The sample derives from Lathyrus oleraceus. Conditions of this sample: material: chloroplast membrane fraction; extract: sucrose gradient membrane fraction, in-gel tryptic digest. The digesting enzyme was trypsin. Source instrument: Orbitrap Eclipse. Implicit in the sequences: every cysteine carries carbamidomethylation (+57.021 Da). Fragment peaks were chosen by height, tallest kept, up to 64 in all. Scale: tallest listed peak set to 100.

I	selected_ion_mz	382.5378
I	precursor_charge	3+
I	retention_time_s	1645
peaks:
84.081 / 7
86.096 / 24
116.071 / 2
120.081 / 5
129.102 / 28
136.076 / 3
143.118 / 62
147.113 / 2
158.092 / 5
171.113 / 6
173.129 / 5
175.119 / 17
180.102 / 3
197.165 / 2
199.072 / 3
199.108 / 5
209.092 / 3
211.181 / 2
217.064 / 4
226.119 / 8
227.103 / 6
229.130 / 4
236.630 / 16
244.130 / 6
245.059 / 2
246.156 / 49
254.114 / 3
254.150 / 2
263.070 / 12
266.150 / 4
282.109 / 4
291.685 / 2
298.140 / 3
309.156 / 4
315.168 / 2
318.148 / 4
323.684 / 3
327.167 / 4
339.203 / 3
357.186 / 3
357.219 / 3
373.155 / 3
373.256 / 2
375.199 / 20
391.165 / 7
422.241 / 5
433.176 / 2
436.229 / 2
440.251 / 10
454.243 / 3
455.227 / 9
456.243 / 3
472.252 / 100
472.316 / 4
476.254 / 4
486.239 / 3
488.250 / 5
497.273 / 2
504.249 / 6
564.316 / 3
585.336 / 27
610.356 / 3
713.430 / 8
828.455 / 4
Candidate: GLM[Oxidation]DKLPEAR
Estimated probability: 99%
Lower-ranked matches: none in contention
Molecular formula: C48H84N14O16S
Precursor mass error: +0.5 ppm
Matched intensity: 76%
Protein match: Sulfoquinovosyl transferase sqd2 (KIW84_034248, A0A9D4XY39)
Observed mass: 1144.592 Da
Order taken from the database: G1-L2
Annotated peaks: 175.119: y1, 246.156: y2, 375.199: y3, 472.252: y4, 236.630: y4 2+, 585.336: y5, 713.430: y6, 357.219: y6 2+, 828.455: y7, 488.250: y8 2+, 171.113: b2, 318.148: b3, 433.176: b4, 158.092: y1-NH3, 229.130: y2-NH3, 357.186: y3-H2O, 454.243: y4-H2O, 455.227: y4-NH3, 254.150: b3-CH4SO, 497.273: b5-CH4SO, 610.356: b6-CH4SO, 143.118: a2, 199.108: int. PE-CO, 209.092: int. PE-H2O, 227.103: int. PE, 244.130: int. DK, 263.070: int. M[Oxidation]D, 298.140: int. PEA, 391.165: int. M[Oxidation]DK, 504.249: int. LM[Oxidation]DK, 84.081: K-NH3 immonium, 86.096: L/I immonium